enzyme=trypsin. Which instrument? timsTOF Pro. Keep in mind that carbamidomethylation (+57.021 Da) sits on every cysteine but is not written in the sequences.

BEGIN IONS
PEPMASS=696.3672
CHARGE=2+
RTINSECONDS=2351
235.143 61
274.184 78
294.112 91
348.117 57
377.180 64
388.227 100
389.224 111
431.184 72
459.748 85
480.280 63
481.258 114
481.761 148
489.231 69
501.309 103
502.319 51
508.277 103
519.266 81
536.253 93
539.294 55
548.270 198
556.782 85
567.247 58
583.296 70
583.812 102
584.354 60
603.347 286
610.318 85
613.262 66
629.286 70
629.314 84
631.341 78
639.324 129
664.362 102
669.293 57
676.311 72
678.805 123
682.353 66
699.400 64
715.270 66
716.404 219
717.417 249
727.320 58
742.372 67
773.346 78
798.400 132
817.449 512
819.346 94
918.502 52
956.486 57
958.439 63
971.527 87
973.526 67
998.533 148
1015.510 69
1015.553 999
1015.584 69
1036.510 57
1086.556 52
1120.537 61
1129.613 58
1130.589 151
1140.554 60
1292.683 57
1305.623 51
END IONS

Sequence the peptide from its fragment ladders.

Precursor: m/z 696.3672; charge: 2+; neutral mass: 1390.720 Da.

y series, C-terminal residue first, counted from water plus a proton (19.018):
y2 274.184: +255.166 = a gap that could be R + V
y3 388.227: +114.043 = N
y4 501.309: +113.082 = L/I
y6 716.404: +215.095 = a gap that could be N + T, or Q + S
y7 817.449: +101.045 = T
y8 918.502: +101.053 = T
y9 1015.553: +97.051 = P
y10 1129.613: +114.060 = N
y11 1292.683: +163.070 = Y
The gap from the last y ion to the whole peptide (MH+) is 99.04, which corresponds to V

Together the steps give VYNPTT<215.095>LN<255.166>, with each open stretch written as its mass. Any L could be I.

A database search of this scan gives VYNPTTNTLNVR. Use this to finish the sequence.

NT accounts for the 215.095 gap (calc. 215.091).
VR accounts for the 255.166 gap (calc. 255.170).
Total: 1390.720 Da calculated, 1390.720 Da from the precursor.

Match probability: 99%
Ions assigned: a2 (235.14), y2 (274.18), b3 (377.18), y3 (388.23), y8(2+) (459.75), y4 (501.31), y9(2+) (508.28), y10-NH3(2+) (556.78), y5-H2O (584.35), y6 (716.40), b7-NH3 (773.35), y7 (817.45), y8 (918.50), y9-NH3 (998.53), y9 (1015.55), y10 (1129.61), y11 (1292.68)